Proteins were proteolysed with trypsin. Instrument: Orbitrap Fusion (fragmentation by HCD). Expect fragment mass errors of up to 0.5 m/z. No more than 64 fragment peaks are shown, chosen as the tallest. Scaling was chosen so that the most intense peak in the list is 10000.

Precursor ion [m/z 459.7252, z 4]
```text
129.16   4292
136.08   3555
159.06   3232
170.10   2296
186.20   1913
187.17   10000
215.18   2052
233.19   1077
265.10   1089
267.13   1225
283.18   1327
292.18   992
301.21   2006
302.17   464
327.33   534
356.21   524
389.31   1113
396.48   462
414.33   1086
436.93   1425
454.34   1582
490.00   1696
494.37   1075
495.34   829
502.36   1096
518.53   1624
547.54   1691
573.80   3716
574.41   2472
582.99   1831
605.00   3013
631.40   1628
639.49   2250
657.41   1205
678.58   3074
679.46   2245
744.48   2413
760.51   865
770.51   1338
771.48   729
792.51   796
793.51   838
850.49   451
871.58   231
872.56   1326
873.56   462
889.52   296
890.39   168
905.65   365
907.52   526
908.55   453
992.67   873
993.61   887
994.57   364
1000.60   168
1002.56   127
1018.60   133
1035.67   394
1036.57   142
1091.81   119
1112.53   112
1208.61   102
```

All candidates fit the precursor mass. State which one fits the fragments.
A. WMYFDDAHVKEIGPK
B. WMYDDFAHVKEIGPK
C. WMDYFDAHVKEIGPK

Option: A; peptide: WMYFDDAHVKEIGPK. Totals of matched b and y ions: 12 for A, 9 for B and 9 for C.

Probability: 0.99
Ions assigned:
| m/z | ion |
|---|---|
| 129.16 | y1-H2O+ |
| 136.08 | imm. Y |
| 159.06 | imm. W |
| 283.18 | y3-H2O+ |
| 301.21 | y3+ |
| 414.33 | y4+ |
| 454.34 | y8++ |
| 490.00 | y9++ |
| 547.54 | y10++ |
| 574.41 | b9-H2O++ |
| 605.00 | y11++ |
| 678.58 | y12++ |
| 770.51 | y7+ |
| 771.48 | y7+ 13C |
| 889.52 | y8-H2O+ |
| 890.39 | y8-H2O+ 13C |
| 907.52 | y8+ |
| 1208.61 | y11+ |